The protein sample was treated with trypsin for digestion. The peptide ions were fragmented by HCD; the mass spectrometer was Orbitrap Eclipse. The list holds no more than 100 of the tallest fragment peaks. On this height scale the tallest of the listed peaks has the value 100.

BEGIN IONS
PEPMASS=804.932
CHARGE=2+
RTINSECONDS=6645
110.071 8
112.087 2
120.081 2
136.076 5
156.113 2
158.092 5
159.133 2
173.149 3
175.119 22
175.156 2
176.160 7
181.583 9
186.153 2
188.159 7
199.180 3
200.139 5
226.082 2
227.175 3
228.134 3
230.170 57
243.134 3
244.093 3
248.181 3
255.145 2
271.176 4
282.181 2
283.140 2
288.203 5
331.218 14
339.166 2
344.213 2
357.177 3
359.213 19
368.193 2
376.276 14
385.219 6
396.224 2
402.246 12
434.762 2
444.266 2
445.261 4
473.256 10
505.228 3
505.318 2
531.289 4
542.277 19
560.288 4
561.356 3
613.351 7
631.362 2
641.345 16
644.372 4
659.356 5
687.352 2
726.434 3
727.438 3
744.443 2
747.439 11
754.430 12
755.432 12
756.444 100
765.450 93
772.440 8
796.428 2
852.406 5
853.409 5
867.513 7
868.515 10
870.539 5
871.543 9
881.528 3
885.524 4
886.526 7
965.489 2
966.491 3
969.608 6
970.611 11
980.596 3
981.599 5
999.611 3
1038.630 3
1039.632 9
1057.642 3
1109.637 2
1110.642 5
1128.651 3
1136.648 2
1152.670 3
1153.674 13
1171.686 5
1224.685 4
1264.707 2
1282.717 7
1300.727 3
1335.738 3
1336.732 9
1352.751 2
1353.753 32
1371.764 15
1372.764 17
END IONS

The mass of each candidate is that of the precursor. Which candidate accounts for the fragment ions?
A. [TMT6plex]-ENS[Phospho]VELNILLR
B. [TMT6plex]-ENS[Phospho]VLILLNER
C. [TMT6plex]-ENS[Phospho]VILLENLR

Result: C, [TMT6plex]-ENS[Phospho]VILLENLR. b and y ion matches: 6 for A, 9 for B and 11 for C.

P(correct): 99%
Interpreted peaks: 112.09: imm R-NH3; 158.09: y_1-NH3; 175.12: y_1; 230.17: intact tag; 271.18: y_2-NH3; 288.20: y_2; 331.22: a_1; 339.17: int LEN-H2O; 357.18: int LEN; 359.21: b_1; 385.22: y_3-NH3; 402.25: y_3; 445.26: a_2; 473.26: b_2; 531.29: y_4; 542.28: b_3-H3PO4; 641.35: b_4-H3PO4; 644.37: y_5; 754.43: b_5-H3PO4; 852.41: b_5; 853.41: b_5 isotope; 867.51: b_6-H3PO4; 870.54: y_7; 965.49: b_6; 969.61: y_8; 980.60: b_7-H3PO4; 1038.63: y_9-H3PO4; 1109.64: b_8-H3PO4; 1152.67: y_10-H3PO4